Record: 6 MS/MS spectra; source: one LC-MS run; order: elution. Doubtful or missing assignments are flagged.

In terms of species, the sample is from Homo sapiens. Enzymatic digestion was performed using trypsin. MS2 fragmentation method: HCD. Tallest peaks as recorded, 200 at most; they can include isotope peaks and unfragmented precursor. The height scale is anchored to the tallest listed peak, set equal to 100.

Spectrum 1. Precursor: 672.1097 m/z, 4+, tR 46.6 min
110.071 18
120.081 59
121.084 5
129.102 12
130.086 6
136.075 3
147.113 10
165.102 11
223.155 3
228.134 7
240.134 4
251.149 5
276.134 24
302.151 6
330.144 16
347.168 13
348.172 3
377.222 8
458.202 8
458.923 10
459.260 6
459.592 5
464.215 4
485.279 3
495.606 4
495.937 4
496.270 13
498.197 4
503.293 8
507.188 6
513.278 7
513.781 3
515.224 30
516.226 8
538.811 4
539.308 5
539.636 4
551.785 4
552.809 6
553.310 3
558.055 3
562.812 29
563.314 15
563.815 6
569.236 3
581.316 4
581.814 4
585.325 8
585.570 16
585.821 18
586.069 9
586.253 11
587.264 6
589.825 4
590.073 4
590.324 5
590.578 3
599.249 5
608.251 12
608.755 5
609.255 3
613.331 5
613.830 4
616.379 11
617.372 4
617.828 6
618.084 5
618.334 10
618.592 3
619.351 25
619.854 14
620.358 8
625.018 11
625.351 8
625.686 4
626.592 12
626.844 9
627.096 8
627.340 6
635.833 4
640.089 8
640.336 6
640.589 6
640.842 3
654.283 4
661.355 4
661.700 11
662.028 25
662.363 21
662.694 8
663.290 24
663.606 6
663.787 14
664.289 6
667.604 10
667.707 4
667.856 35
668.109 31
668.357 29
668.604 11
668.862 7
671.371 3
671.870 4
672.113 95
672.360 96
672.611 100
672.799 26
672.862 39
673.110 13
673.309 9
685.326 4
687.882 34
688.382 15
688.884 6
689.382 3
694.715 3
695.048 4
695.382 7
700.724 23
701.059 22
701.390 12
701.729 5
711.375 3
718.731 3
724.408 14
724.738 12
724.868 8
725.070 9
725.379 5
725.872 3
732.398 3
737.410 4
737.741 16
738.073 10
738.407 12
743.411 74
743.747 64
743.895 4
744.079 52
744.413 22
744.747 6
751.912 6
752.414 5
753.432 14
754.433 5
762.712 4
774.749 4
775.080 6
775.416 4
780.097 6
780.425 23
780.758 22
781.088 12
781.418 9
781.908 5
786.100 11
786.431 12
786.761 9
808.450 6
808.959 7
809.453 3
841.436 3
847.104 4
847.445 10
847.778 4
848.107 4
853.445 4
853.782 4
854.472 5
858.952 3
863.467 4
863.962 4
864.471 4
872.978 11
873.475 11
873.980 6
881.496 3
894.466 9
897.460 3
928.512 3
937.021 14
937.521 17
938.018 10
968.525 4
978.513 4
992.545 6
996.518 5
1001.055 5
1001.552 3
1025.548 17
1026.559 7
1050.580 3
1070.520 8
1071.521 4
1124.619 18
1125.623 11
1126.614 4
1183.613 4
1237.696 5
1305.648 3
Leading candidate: [Gln->pyro-Glu]-QAFQGAVQKELQHIVGSQHIRAEK
Estimated confidence: 99%
Error: -1.9 ppm; Protein's organism: Homo sapiens; Measured neutral mass: 2684.410 Da
Identified fragments:
147.11 y1
503.29 y4
616.38 y5
753.43 y6
377.22 y6^2
881.50 y7
968.53 y8
1025.55 y9
513.28 y9^2
1124.62 y10
562.81 y10^2
1237.70 y11
619.35 y11^2
687.88 y12^2
458.92 y12^3
751.91 y13^2
808.45 y14^2
539.31 y14^3
872.98 y15^2
937.02 y16^2
625.02 y16^3
1001.06 y17^2
667.71 y17^3
1050.58 y18^2
700.72 y18^3
724.41 y19^3
743.41 y20^3
786.10 y21^3
589.83 y21^4
626.59 y22^4
330.14 b3
458.20 b4
515.22 b5
586.25 b6
685.33 b7
1070.52 b10
1183.61 b11
724.87 b13^2
780.43 b21^3
847.10 b23^3
129.10 y1-H2O
130.09 y1-NH3
485.28 y4-H2O
928.51 y16-NH3^2
992.55 y17-NH3^2
498.20 b5-NH3
569.24 b6-NH3
894.47 b17-NH3^2
302.15 a3
667.60 prec-H2O^4
667.86 prec-NH3^4
672.11 prec^4
223.16 int(HI-CO)
228.13 int(VQ)
251.15 int(HI)
276.13 int(FQ)
347.17 int(AFQ)
110.07 imm. H
120.08 imm. F
121.08 imm. F+i
348.17 int(AFQ)+i
459.26 y12^3+i
459.59 y12^3+2i
513.78 y9^2+i
516.23 b5+i
563.31 y10^2+i
563.82 y10^2+2i
590.07 y21^4+i
590.32 y21^4+2i
590.58 y21^4+3i
619.85 y11^2+i
620.36 y11^2+2i
625.35 y16^3+i
625.69 y16^3+2i
626.84 y22^4+i
627.10 y22^4+2i
668.11 prec-NH3^4+i
668.36 prec-NH3^4+2i
668.60 prec-NH3^4+3i
672.36 prec^4+i
672.61 prec^4+2i
672.86 prec^4+3i
688.38 y12^2+i
688.88 y12^2+2i
689.38 y12^2+3i
701.06 y18^3+i
701.39 y18^3+2i
701.73 y18^3+3i
724.74 y19^3+i
725.07 y19^3+2i
743.75 y20^3+i
744.08 y20^3+2i
744.41 y20^3+3i
752.41 y13^2+i
754.43 y6+i
780.76 b21^3+i
781.09 b21^3+2i
781.42 b21^3+3i
786.43 y21^3+i
786.76 y21^3+2i
847.45 b23^3+i
847.78 b23^3+2i
848.11 b23^3+3i
873.48 y15^2+i
873.98 y15^2+2i
937.52 y16^2+i
938.02 y16^2+2i
1001.55 y17^2+i
1026.56 y9+i
1071.52 b10+i
1125.62 y10+i

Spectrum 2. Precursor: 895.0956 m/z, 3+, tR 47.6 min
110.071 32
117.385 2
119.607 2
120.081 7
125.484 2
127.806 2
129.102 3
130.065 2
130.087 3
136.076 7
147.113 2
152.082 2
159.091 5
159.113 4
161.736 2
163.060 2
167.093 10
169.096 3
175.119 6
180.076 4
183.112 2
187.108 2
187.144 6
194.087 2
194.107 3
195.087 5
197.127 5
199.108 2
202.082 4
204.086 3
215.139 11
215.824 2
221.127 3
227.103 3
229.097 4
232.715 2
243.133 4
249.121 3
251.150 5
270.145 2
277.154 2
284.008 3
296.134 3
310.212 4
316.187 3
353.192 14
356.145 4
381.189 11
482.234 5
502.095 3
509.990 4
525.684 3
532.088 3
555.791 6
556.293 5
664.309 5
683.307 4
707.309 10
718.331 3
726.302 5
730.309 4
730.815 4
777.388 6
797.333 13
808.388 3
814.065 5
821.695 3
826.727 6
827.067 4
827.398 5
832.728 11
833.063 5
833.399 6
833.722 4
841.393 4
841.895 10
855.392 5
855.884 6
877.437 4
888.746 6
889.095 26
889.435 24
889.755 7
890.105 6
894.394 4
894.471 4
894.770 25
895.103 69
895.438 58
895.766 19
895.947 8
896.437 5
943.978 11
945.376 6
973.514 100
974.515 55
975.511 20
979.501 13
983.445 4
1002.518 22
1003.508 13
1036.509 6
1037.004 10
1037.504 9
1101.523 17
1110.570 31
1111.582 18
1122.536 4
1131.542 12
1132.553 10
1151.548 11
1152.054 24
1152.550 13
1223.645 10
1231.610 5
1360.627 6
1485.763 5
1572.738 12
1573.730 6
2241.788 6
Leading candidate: SVGHTEDAWQSNFLHPVIYYYR via the M+1 peak
Estimated confidence: 50%
Alternative assignments: SVGHTEDAWQSN[Deamidated]FLHPVIYYYR, 25%; SVGHTEDAWQ[Deamidated]SNFLHPVIYYYR, 10%
Protein's organism: Homo sapiens; Measured neutral mass: 2682.265 Da (M+1 peak)
Identified fragments, taking the likeliest candidate:
175.12 y1
664.31 y4
777.39 y5
973.51 y7
1110.57 y8
555.79 y8^2
1223.65 y9
1036.51 y16^2
1151.55 y18^2
832.73 y20^3
187.11 b2
381.19 b4
482.23 b5
726.30 b7
797.33 b8
730.31 b13^2
855.39 b15^2
169.10 b2-H2O
159.11 a2
353.19 a4
888.75 prec-H2O^3
889.10 prec-NH3^3
167.09 int(GH-CO)
195.09 int(GH)
197.13 int(PV)
202.08 int(SN)
251.15 int(LH)
277.15 int(IY)
296.13 int(GHT)
310.21 int(PVI)
110.07 imm. H
120.08 imm. F
136.08 imm. Y
159.09 imm. W
556.29 y8^2+i
730.82 b13^2+i
833.06 y20^3+i
833.40 y20^3+2i
889.44 prec-NH3^3+i
974.52 y7+i
975.51 y7+2i
1037.00 y16^2+i
1037.50 y16^2+2i
1111.58 y8+i
1152.05 y18^2+i
1152.55 y18^2+2i

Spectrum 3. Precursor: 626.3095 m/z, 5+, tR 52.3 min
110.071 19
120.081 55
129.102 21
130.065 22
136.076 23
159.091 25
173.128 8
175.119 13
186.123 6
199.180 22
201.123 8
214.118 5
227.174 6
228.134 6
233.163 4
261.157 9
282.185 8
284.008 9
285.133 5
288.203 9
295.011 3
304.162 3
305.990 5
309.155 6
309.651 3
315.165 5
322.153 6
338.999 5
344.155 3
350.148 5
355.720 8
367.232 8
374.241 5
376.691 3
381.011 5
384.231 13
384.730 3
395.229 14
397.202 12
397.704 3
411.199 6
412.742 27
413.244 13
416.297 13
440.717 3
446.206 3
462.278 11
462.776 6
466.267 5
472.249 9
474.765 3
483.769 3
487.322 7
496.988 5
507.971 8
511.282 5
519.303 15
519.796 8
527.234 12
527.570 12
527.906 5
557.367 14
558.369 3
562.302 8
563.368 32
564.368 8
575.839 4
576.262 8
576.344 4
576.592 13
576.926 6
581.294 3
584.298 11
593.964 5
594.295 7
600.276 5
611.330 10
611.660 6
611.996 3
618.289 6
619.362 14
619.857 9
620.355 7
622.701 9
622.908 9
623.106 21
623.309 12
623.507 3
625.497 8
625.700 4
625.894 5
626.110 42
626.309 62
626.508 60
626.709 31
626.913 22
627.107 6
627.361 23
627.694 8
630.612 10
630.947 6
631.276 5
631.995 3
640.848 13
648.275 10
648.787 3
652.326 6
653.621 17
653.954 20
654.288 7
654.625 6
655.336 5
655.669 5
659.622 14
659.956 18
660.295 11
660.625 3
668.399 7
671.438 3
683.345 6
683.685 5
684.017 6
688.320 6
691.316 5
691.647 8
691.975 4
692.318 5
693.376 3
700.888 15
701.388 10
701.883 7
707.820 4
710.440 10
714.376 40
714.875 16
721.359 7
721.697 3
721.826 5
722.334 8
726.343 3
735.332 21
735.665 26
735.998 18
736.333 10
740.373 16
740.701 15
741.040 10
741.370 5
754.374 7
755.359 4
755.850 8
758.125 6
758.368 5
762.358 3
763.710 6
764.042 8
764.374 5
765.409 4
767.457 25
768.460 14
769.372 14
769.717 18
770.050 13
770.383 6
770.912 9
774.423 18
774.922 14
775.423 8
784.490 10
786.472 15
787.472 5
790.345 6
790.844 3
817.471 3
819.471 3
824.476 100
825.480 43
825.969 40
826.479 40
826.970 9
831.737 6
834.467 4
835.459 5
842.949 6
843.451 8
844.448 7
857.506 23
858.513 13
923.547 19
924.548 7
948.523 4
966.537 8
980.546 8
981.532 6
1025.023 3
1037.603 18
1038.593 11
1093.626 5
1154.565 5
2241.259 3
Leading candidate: [Acetyl]-GGSTKYWSGNSEFHFYSINVGGFFKLR
Estimated confidence: 99%
Error: +3.9 ppm; Protein's organism: Homo sapiens; Measured neutral mass: 3126.511 Da
Identified fragments:
175.12 y1
288.20 y2
416.30 y3
563.37 y4
282.19 y4^2
710.44 y5
355.72 y5^2
767.46 y6
384.23 y6^2
824.48 y7
412.74 y7^2
923.55 y8
462.28 y8^2
1037.60 y9
519.30 y9^2
575.84 y10^2
619.36 y11^2
700.89 y12^2
774.42 y13^2
842.95 y14^2
562.30 y14^3
611.33 y15^3
683.35 y17^3
721.36 y18^3
740.37 y19^3
769.37 y20^3
648.79 b12^2
576.59 b15^3
765.41 y13-H2O^2
618.29 b6-H2O
309.65 b6-H2O^2
446.21 b8-H2O^2
622.70 prec-H2O^5
622.91 prec-NH3^5
626.31 prec^5
173.13 int(SI-CO)
186.12 int(NV-CO)
201.12 int(SI)
214.12 int(NV)
228.13 int(IN)
285.13 int(FH)
315.17 int(SIN)
322.15 int(YW-CO)
350.15 int(YW)
110.07 imm. H
120.08 imm. F
136.08 imm. Y
159.09 imm. W
384.73 y6^2+i
413.24 y7^2+i
462.78 y8^2+i
564.37 y4+i
576.34 y10^2+i
576.93 b15^3+i
611.66 y15^3+i
612.00 y15^3+2i
623.11 prec-NH3^5+i
623.31 prec-NH3^5+2i
623.51 prec-NH3^5+3i
626.51 prec^5+i
626.71 prec^5+2i
626.91 prec^5+3i
683.69 y17^3+i
684.02 y17^3+2i
701.39 y12^2+i
701.88 y12^2+2i
721.70 y18^3+i
740.70 y19^3+i
741.04 y19^3+2i
741.37 y19^3+3i
768.46 y6+i
774.92 y13^2+i
775.42 y13^2+2i
825.48 y7+i
826.48 y7+2i
843.45 y14^2+i
924.55 y8+i

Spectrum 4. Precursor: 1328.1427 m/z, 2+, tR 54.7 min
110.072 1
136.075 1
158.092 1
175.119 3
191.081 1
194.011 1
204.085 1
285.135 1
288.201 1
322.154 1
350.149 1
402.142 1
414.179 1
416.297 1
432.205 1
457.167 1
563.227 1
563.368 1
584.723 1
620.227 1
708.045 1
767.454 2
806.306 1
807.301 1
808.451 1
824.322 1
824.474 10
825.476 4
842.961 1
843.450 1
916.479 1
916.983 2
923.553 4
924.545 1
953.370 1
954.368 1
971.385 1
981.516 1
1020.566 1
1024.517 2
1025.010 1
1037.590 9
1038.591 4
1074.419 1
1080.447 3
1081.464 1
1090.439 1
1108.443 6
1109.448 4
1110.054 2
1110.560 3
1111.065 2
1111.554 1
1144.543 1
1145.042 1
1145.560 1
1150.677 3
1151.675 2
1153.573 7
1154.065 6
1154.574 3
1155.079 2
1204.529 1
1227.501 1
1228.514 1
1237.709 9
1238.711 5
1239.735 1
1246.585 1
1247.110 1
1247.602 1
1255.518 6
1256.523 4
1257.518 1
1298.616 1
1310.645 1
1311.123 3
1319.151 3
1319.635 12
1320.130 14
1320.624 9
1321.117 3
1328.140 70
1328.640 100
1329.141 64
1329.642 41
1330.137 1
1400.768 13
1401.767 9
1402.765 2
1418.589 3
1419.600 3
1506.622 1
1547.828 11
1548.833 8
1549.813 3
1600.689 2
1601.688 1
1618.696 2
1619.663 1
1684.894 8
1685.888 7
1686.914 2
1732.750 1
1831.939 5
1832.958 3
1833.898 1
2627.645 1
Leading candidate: YWSGNSEFHFYSINVGGFFKLR
Estimated confidence: 99%
Error: +0.1 ppm; Protein's organism: Homo sapiens; Measured neutral mass: 2654.271 Da
Identified fragments:
175.12 y1
288.20 y2
416.30 y3
563.37 y4
767.45 y6
824.47 y7
923.55 y8
1037.59 y9
1150.68 y10
1237.71 y11
1400.77 y12
1547.83 y13
1684.89 y14
842.96 y14^2
1831.94 y15
916.48 y15^2
1024.52 y17^2
1110.05 y19^2
1153.57 y20^2
1246.59 y21^2
350.15 b2
824.32 b7
971.39 b8
1108.44 b9
1255.52 b10
1418.59 b11
1618.70 b13
1732.75 b14
158.09 y1-NH3
1020.57 y9-NH3
1144.54 y20-H2O^2
806.31 b7-H2O
953.37 b8-H2O
954.37 b8-NH3
1090.44 b9-H2O
1600.69 b13-H2O
322.15 a2
1080.45 a9
1319.15 prec-H2O^2
1319.64 prec-NH3^2
1328.14 prec^2
285.14 int(FH)
414.18 int(EFH)
432.21 int(FHF)
110.07 imm. H
136.08 imm. Y
825.48 y7+i
916.98 y15^2+i
1025.01 y17^2+i
1038.59 y9+i
1109.45 b9+i
1110.56 y19^2+i
1111.07 y19^2+2i
1145.04 y20-H2O^2+i
1151.68 y10+i
1154.07 y20^2+i
1154.57 y20^2+2i
1155.08 y20^2+3i
1238.71 y11+i
1256.52 b10+i
1257.52 b10+2i
1320.13 prec-NH3^2+i
1320.62 prec-NH3^2+2i
1321.12 prec-NH3^2+3i
1328.64 prec^2+i
1329.14 prec^2+2i
1329.64 prec^2+3i
1401.77 y12+i
1402.77 y12+2i
1419.60 b11+i
1548.83 y13+i
1601.69 b13-H2O+i
1685.89 y14+i
1832.96 y15+i

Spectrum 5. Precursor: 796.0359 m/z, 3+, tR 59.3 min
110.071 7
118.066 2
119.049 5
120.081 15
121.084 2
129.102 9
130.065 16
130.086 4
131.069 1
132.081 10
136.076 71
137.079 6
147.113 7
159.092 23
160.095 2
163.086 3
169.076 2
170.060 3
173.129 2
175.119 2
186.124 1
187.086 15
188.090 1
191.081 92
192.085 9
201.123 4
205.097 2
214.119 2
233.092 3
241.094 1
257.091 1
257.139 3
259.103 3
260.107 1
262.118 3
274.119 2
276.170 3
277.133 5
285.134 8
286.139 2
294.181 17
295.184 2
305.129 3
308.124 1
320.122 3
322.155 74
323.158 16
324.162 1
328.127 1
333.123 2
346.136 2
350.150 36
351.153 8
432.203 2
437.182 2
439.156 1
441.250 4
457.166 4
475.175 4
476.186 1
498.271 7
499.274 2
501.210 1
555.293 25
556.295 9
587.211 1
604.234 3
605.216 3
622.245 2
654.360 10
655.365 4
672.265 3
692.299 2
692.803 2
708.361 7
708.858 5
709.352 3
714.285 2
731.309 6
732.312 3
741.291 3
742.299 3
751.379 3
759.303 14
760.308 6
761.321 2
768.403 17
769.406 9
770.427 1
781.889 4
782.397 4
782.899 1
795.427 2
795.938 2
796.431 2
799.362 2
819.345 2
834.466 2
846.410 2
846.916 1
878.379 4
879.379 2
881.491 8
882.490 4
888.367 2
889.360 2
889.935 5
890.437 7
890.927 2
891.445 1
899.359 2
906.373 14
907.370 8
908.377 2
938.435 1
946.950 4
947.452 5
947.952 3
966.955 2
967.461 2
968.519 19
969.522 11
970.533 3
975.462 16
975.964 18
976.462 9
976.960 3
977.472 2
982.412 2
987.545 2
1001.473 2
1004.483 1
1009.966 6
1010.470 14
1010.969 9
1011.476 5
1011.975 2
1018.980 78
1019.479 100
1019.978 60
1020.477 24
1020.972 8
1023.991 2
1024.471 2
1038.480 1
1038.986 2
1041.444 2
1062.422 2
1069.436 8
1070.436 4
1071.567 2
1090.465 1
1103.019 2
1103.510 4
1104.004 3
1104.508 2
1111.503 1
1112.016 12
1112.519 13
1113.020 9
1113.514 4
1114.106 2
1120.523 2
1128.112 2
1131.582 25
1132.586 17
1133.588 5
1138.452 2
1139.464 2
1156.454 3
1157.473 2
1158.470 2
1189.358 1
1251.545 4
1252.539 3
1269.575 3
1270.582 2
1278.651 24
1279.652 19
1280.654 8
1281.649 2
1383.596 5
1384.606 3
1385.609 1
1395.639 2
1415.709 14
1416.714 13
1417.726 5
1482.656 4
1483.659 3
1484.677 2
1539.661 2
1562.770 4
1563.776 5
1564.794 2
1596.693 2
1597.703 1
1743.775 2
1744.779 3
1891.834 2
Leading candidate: YWSGNSEFHFYSINVGGFFK
Estimated confidence: 99%
Error: +0.2 ppm; Protein's organism: Homo sapiens; Measured neutral mass: 2385.086 Da
Identified fragments:
147.11 y1
294.18 y2
441.25 y3
498.27 y4
555.29 y5
654.36 y6
768.40 y7
881.49 y8
968.52 y9
1131.58 y10
1278.65 y11
1415.71 y12
708.36 y12^2
1562.77 y13
781.89 y13^2
846.41 y14^2
889.94 y15^2
946.95 y16^2
975.46 y17^2
1018.98 y18^2
1112.02 y19^2
350.15 b2
437.18 b3
129.10 y1-H2O
130.09 y1-NH3
276.17 y2-H2O
751.38 y7-NH3
938.44 y16-NH3^2
966.96 y17-NH3^2
1009.97 y18-H2O^2
1010.47 y18-NH3^2
1103.02 y19-H2O^2
1103.51 y19-NH3^2
322.16 a2
173.13 int(SI-CO)
186.12 int(NV-CO)
201.12 int(SI)
205.10 int(GF)
214.12 int(NV)
241.09 int(SGN-H2O)
257.14 int(FH-CO)
259.10 int(SGN)
262.12 int(GGF)
274.12 int(WS)
285.13 int(FH)
346.14 int(SGNS)
432.20 int(FHF)
501.21 int(SEFH)
110.07 imm. H
120.08 imm. F
136.08 imm. Y
159.09 imm. W
121.08 imm. F+i
137.08 imm. Y+i
160.10 imm. W+i
286.14 int(FH)+i
295.18 y2+i
323.16 a2+i
324.16 a2+2i
351.15 b2+i
499.27 y4+i
556.30 y5+i
655.37 y6+i
708.86 y12^2+i
769.41 y7+i
782.40 y13^2+i
782.90 y13^2+2i
846.92 y14^2+i
882.49 y8+i
890.44 y15^2+i
947.45 y16^2+i
947.95 y16^2+2i
967.46 y17-NH3^2+i
969.52 y9+i
970.53 y9+2i
975.96 y17^2+i
976.46 y17^2+2i
976.96 y17^2+3i
1010.97 y18-NH3^2+i
1011.48 y18-NH3^2+2i
1011.98 y18-NH3^2+3i
1019.48 y18^2+i
1019.98 y18^2+2i
1020.48 y18^2+3i
1104.00 y19-NH3^2+i
1104.51 y19-NH3^2+2i
1112.52 y19^2+i
1113.02 y19^2+2i
1113.51 y19^2+3i
1132.59 y10+i
1133.59 y10+2i
1279.65 y11+i
1280.65 y11+2i
1281.65 y11+3i
1416.71 y12+i
1417.73 y12+2i
1563.78 y13+i

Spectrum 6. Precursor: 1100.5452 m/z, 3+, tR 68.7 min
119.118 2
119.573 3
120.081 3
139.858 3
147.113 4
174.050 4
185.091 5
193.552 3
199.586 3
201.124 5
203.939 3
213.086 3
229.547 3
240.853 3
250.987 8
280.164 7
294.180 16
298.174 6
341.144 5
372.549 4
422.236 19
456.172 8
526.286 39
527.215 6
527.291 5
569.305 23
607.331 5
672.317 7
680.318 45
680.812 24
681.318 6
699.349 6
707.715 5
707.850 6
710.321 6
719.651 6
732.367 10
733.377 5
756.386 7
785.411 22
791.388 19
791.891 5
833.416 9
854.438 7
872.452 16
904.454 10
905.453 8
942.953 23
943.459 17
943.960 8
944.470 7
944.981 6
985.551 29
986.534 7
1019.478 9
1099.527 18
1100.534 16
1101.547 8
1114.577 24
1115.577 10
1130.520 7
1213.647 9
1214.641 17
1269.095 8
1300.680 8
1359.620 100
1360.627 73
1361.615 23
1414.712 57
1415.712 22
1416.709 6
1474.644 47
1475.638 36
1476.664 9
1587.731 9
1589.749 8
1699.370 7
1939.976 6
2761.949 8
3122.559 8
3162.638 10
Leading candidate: LRSGEEISIEVSNPSLLDPDQDATYFGAFK via the M+1 peak
Estimated confidence: 90%
Protein's organism: Homo sapiens; Measured neutral mass: 3298.614 Da (M+1 peak)
Identified fragments:
147.11 y1
294.18 y2
422.24 y4
569.31 y5
732.37 y6
833.42 y7
904.45 y8
1019.48 y9
1359.62 y12
680.32 y12^2
1474.64 y13
1587.73 y14
942.95 y17^2
672.32 b6
785.41 b7
872.45 b8
1114.58 b10
1213.65 b11
607.33 b11^2
1300.68 b12
1414.71 b13
707.85 b13^2
756.39 b14^2
1939.98 b18
1130.52 y10-NH3
854.44 b8-H2O
699.35 b13-NH3^2
791.39 b15-NH3^2
185.09 int(PS)
201.12 int(IS)
213.09 int(DP)
280.16 int(PSL-H2O)
298.17 int(PSL)
341.14 int(PDQ)
456.17 int(DPDQ)
526.29 int(PSLLD)
120.08 imm. F
527.29 int(PSLLD)+i
733.38 y6+i
791.89 b15-NH3^2+i
905.45 y8+i
943.46 y17^2+i
943.96 y17^2+2i
944.47 y17^2+3i
1115.58 b10+i
1214.64 b11+i
1360.63 y12+i
1415.71 b13+i
1416.71 b13+2i
1475.64 y13+i